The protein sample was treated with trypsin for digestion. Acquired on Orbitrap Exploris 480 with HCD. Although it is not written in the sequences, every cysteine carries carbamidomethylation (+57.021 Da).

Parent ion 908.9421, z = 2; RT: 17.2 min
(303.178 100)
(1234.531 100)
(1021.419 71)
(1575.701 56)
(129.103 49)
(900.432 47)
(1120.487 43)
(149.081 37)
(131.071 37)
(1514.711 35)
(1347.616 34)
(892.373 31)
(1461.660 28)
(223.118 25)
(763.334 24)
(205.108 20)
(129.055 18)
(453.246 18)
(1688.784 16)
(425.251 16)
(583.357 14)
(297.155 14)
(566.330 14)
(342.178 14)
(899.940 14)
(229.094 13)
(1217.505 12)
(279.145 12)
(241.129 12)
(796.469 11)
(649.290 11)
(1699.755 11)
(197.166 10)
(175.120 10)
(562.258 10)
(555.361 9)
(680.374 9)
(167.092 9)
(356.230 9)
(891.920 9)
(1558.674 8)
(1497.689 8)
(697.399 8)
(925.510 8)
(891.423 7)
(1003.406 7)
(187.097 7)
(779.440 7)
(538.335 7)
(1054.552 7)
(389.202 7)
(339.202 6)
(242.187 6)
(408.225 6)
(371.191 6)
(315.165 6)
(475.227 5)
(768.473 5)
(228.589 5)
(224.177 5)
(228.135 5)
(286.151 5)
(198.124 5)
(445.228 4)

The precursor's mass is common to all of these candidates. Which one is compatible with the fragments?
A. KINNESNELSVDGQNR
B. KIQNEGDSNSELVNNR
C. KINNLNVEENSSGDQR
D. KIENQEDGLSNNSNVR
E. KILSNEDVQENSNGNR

Choose C, KINNLNVEENSSGDQR.

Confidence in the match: high
Explained peaks: [(175.120, "y(1)+"), (224.177, "b(2)-H2O+"), (228.135, "int(IN)"), (229.094, "int(NN)"), (242.187, "b(2)+"), (286.151, "y(2)-NH3+"), (303.178, "y(2)+"), (339.202, "b(3)-NH3+"), (342.178, "int(INN)"), (356.230, "b(3)+"), (453.246, "b(4)-NH3+"), (475.227, "y(4)+"), (555.361, "a(5)+"), (562.258, "y(5)+"), (566.330, "b(5)-NH3+"), (583.357, "b(5)+"), (649.290, "y(6)+"), (680.374, "b(6)-NH3+"), (697.399, "b(6)+"), (763.334, "y(7)+"), (768.473, "a(7)+"), (779.440, "b(7)-NH3+"), (796.469, "b(7)+"), (892.373, "y(8)+"), (899.940, "p-H2O++"), (900.432, "p-NH3++"), (925.510, "b(8)+"), (1003.406, "y(9)-H2O+"), (1021.419, "y(9)+"), (1054.552, "b(9)+"), (1120.487, "y(10)+"), (1217.505, "y(11)-NH3+"), (1234.531, "y(11)+"), (1347.616, "y(12)+"), (1461.660, "y(13)+"), (1497.689, "b(14)-NH3+"), (1514.711, "b(14)+"), (1558.674, "y(14)-NH3+"), (1575.701, "y(14)+"), (1688.784, "y(15)+")]